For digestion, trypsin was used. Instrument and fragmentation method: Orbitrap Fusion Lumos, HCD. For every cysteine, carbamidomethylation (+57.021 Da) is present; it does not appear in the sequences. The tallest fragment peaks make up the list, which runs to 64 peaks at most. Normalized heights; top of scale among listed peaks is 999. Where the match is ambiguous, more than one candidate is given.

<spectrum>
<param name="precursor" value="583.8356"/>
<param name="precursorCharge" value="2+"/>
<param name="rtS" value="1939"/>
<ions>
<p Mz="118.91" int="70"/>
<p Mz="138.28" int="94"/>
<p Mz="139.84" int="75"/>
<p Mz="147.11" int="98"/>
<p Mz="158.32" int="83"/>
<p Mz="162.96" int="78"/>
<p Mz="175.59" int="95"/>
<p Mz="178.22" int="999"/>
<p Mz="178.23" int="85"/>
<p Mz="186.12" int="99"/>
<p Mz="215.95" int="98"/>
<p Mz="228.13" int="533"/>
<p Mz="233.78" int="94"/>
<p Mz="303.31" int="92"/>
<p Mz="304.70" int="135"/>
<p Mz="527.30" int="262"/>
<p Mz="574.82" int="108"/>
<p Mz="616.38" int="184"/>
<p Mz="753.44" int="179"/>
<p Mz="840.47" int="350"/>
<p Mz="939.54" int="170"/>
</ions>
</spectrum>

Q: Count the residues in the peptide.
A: Peptide length = 9 residues.

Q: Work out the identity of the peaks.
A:
y1 147.11
y4 616.38
y5 753.44
y6 840.47
y7 939.54
y8(2+) 527.30
b2 228.13
prec-18(2+) 574.82

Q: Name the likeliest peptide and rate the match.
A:
1) LNVSHNK[+114.0429]LK (prob. 90%)
2) LNVSHNKLK[+114.0429] (prob. 5%)

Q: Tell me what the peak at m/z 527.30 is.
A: Identity of m/z 527.30: y8(2+) - the last 8 residues (NVSHNKLK), charge 2+.

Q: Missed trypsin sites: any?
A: Missed cleavages: none.